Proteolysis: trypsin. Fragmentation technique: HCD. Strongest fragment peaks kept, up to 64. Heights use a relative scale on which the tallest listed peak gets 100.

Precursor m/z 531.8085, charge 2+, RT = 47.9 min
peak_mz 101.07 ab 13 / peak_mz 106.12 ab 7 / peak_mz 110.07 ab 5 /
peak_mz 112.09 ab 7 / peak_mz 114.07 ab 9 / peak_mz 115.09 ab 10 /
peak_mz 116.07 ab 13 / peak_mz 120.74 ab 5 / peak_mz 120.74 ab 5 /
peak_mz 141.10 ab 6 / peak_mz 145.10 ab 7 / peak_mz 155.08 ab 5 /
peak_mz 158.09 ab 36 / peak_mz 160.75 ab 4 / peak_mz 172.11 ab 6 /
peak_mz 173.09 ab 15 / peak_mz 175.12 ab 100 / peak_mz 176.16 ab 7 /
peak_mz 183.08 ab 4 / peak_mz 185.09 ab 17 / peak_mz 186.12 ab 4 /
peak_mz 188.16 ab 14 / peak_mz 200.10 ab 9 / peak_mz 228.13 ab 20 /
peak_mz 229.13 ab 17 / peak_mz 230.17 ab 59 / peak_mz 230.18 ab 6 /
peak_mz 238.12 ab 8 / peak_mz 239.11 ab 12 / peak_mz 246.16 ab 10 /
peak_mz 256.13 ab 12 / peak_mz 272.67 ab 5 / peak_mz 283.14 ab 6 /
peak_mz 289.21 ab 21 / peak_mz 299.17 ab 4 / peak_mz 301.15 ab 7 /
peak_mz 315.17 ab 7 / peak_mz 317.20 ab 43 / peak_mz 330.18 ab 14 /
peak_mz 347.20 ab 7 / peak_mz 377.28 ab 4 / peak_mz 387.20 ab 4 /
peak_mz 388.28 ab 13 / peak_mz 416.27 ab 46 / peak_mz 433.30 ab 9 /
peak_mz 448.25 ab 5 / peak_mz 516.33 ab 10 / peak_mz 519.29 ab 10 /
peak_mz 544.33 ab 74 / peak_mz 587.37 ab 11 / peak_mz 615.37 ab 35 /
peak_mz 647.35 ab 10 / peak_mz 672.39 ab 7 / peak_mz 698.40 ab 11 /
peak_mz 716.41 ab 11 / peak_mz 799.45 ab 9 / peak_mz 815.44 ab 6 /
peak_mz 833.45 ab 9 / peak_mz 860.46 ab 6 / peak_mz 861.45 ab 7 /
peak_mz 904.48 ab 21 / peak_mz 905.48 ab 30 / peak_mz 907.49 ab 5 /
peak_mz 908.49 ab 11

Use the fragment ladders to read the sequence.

Taking the precursor at m/z 531.8085 with its charge of 2+, we get a neutral mass of 1061.602 Da.

y series, C-terminal end first, starting from the mass of water plus a proton (19.018):
y1 175.12: +156.10 = R
y2 246.16: +71.04 = A
y3 347.20: +101.04 = T
y4 448.25: +101.05 = T
y5 519.29: +71.04 = A
y6 647.35: +128.06 = Q
From the end of the y ladder to the whole peptide (MH+): 415.26 = a mass that would fit W, or S + V, after taking off the terminal +229.16

Reading from the N-terminal end, the b series starts at a proton (1.007):
b1 317.20: +316.19 = S with the terminal +229.16
b2 416.27: +99.07 = V
b3 544.33: +128.06 = Q
b4 615.37: +71.04 = A
b5 716.41: +101.04 = T
Delta (MH+ - H2O - last b): 328.19 = an unresolved gap

We match the spectrum to (+229.16)-SVQATTAR, calculated mass 1061.603 Da.

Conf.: 0.99
Identified fragments:
imm(Q): 101.07
imm(R-17): 112.09
internal-AT-28: 145.10
internal-AT-18: 155.08
y(1)-17: 158.09
internal-QA-28: 172.11
internal-AT: 173.09
y(1): 175.12
internal-QA: 200.10
internal-VQ: 228.13
y(2)-17: 229.13
tag ion: 230.17
y(2): 246.16
internal-QAT-18: 283.14
a(1): 289.21
internal-VQA: 299.17
internal-QAT: 301.15
b(1): 317.20
y(3)-17: 330.18
y(3): 347.20
a(2): 388.28
b(2): 416.27
y(4): 448.25
a(3): 516.33
y(5): 519.29
b(3): 544.33
a(4): 587.37
b(4): 615.37
y(6): 647.35
b(5)-18: 698.40
b(5): 716.41
b(6)-18: 799.45